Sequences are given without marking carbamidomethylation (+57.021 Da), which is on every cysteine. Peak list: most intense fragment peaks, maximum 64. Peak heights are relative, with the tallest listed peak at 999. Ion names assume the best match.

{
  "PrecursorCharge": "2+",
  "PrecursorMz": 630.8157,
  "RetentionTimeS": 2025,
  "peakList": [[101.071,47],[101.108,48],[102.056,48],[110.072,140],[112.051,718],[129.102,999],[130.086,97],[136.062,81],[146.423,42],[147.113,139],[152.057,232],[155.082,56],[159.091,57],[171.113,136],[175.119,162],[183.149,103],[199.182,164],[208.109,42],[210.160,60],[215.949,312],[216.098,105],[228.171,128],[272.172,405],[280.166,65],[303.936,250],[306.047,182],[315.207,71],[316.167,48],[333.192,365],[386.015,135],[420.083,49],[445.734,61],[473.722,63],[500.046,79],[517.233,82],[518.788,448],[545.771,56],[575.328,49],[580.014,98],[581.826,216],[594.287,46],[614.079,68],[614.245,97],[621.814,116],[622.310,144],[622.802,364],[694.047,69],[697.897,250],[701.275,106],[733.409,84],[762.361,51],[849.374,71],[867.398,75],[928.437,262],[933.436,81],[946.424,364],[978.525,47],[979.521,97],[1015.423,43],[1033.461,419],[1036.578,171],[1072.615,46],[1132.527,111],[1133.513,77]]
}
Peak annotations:
immonium Q: 101.07
a1: 101.11
immonium E: 102.06
y1-H2O: 129.10
y1-NH3: 130.09
y1: 147.11
immonium W: 159.09
b2-H2O: 210.16
b2: 228.17
y2-NH3: 316.17
y2: 333.19
y8++: 473.72
y9++: 517.23
internal PGSQED: 614.25
parent-H2O++: 621.81
parent-H2O++ 13C: 622.31
y7: 849.37
b9: 928.44
y8: 946.42
y9: 1033.46
y10: 1132.53
Interpretation: KVSPGSQEDWK
Estimated probability: 99%
Mass error: +1.8 ppm; Matched intensity: 38%; Cleavages seen: 6 of 10; Species: Mus musculus; Measured neutral mass: 1259.617 Da

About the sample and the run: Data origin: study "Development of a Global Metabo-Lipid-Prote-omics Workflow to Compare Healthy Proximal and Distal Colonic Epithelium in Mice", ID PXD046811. The biological material was derived from Mus musculus. Conditions of this sample: genotype: wild type; health: healthy. Proteins were digested with trypsin. Which instrument and fragmentation? Q Exactive HF-X and HCD.